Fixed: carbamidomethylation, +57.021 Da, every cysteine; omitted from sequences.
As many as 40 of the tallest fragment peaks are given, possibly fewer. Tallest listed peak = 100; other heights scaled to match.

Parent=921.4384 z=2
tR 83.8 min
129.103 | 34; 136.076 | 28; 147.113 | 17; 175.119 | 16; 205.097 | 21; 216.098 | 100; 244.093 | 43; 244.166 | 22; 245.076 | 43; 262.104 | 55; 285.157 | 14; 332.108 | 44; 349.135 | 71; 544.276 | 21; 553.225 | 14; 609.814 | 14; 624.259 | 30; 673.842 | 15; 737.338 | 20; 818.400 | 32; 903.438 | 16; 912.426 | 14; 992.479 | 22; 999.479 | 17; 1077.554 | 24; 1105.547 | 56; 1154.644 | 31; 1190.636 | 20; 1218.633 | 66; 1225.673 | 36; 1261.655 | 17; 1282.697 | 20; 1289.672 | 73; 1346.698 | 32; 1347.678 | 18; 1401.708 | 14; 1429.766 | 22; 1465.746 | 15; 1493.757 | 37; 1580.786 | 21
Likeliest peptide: GGM[Oxidation]RPFGVSSILAGFSQD
Chance of being right: 90%
Modifications: oxidation on M3; Theoretical neutral mass: 1840.8778 Da; Precursor mass error: -8.4 ppm; Share of listed intensity explained: 79%; Backbone bonds with an ion: 8 of 17; Protein: Proteasome subunit alpha type (Esi_0003_0161, D7FW08); Protein's organism: Ectocarpus siliculosus; Precursor neutral mass: 1840.862 Da; Residues the ladder does not order: G1-V8, Q17-D18
Marked peaks:
129.103 | 34 unassigned; 136.076 | 28 unassigned; 147.113 | 17 unassigned; 175.119 | 16 unassigned; 205.097 | 21 internal FG; 216.098 | 100 internal SQ; 244.093 | 43 y2-H2O; 244.166 | 22 unassigned; 245.076 | 43 y2-NH3; 262.104 | 55 y2; 285.157 | 14 unassigned; 332.108 | 44 y3-NH3; 349.135 | 71 y3; 544.276 | 21 b11-H2O 2+; 553.225 | 14 y5; 609.814 | 14 b12 2+; 624.259 | 30 y6; 673.842 | 15 b14 2+; 737.338 | 20 y7; 818.400 | 32 b8; 903.438 | 16 unassigned; 912.426 | 14 precursor-H2O 2+; 992.479 | 22 b10; 999.479 | 17 unassigned; 1077.554 | 24 a11; 1105.547 | 56 b11; 1154.644 | 31 unassigned; 1190.636 | 20 a12; 1218.633 | 66 b12; 1225.673 | 36 b13-CH4SO; 1261.655 | 17 unassigned; 1282.697 | 20 b14-CH4SO; 1289.672 | 73 b13; 1346.698 | 32 b14; 1347.678 | 18 unassigned; 1401.708 | 14 unassigned; 1429.766 | 22 b15-CH4SO; 1465.746 | 15 unassigned; 1493.757 | 37 b15; 1580.786 | 21 b16

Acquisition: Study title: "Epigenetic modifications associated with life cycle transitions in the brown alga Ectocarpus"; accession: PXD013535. The biological material was derived from Ectocarpus siliculosus. Sample details: strain: Ec32; material: histones from isolated nuclei; extract: acid-extracted histones, SDS-PAGE gel band, protease digest. Enzyme used for proteolysis: trypsin. The instrument in this experiment was Q Exactive HF-X; ions were fragmented by HCD.